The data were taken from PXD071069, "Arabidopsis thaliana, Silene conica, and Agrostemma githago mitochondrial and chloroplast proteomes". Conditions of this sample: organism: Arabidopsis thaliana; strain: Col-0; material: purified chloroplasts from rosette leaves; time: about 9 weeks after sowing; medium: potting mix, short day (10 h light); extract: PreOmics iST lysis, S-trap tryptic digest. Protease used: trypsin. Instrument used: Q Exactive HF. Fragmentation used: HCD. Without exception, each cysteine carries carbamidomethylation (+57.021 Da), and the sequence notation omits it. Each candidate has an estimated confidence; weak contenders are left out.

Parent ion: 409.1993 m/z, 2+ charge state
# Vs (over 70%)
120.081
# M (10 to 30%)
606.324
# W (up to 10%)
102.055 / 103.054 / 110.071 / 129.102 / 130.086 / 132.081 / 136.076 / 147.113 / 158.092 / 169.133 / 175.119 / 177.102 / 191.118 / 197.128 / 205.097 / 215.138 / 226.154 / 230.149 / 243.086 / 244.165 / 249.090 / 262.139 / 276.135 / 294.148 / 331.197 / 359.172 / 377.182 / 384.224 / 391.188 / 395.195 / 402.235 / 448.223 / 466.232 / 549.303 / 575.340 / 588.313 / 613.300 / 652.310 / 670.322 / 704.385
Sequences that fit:
  FGFATM(+15.99)K, 0.99
Modified residues: oxidation on M6; Formula: C38H56N8O10S; Bonds covered: 6 of 6; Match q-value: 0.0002; Neutral mass: 816.384 Da; Order taken from the database: none
Peak annotations: 120.081 -> immonium F | 129.102 -> y1-H2O | 130.086 -> y1-NH3 | 147.113 -> y1 | 177.102 -> a2 | 205.097 -> b2 | 230.149 -> y2-CH4SO | 249.090 -> int. TM(+15.99) | 276.135 -> y2-H2O | 294.148 -> y2 | 331.197 -> y3-CH4SO | 377.182 -> y3-H2O | 395.195 -> y3 | 402.235 -> y4-CH4SO | 448.223 -> y4-H2O | 466.232 -> y4 | 549.303 -> y5-CH4SO | 606.324 -> y6-CH4SO | 613.300 -> y5 | 652.310 -> y6-H2O | 670.322 -> y6